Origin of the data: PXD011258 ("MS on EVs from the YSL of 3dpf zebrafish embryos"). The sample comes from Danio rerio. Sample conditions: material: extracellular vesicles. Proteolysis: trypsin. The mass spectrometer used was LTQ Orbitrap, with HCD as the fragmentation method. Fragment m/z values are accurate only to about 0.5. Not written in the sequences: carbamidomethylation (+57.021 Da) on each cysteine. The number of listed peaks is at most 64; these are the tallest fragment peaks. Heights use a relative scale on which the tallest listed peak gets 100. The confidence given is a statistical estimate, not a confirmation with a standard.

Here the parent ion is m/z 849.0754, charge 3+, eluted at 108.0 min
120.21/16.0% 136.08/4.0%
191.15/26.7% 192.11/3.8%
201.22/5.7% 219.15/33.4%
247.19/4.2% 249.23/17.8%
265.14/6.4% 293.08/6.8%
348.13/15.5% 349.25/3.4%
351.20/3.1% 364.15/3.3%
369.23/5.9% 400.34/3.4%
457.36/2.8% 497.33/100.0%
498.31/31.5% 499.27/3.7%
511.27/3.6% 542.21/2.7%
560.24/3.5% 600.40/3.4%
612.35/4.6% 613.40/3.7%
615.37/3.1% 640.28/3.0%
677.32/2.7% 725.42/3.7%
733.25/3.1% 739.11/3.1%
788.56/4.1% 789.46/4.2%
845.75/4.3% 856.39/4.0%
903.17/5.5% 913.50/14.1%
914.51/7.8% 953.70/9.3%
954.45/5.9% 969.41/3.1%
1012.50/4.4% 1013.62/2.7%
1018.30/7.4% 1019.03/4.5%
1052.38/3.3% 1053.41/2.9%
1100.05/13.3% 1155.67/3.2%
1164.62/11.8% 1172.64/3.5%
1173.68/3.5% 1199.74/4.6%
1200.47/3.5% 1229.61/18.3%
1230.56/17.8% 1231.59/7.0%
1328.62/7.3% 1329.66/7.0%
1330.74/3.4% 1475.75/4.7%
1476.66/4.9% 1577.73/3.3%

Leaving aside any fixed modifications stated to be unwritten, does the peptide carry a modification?
No reportable modification.

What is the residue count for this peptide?
22 residues.

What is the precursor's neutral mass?
2544.204 Da. Working: subtract the proton mass 1.00728 from the m/z, then multiply by 3.

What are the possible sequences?
FAEYETDLTFVGCVGMLDPPRK
ID confidence: 99%

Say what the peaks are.
120.21  imm F
136.08  imm Y
191.15  a_2
219.15  b_2
249.23  y_4(2+)
348.13  b_3
400.34  y_3
457.36  y_8(2+)
497.33  y_4
498.31  y_4 iso1
511.27  b_4
612.35  y_5
615.37  y_11(2+)
640.28  b_5
725.42  y_6
903.17  y_16(2+)
913.50  y_8
914.51  y_8 iso1
953.70  y_17(2+)
969.41  b_8
1012.50  y_9
1013.62  y_9 iso1
1052.38  b_9-18
1172.64  y_10
1199.74  y_21(2+)
1229.61  y_11
1230.56  y_11 iso1
1328.62  y_12
1329.66  y_12 iso1
1475.75  y_13
1476.66  y_13 iso1

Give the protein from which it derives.
Calcium-transporting ATPase (atp2a1, Q642Z0), residues 584 to 605.

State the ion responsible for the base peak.
The peak at m/z 497.33 is y_4: the last 4 residues (PPRK), charge 1+.

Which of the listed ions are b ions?
b2, b3, b4, b5 and b8.

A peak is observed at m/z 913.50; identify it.
The ion observed at m/z 913.50 is y_8. It represents the last 8 residues (GMLDPPRK), charge 1+.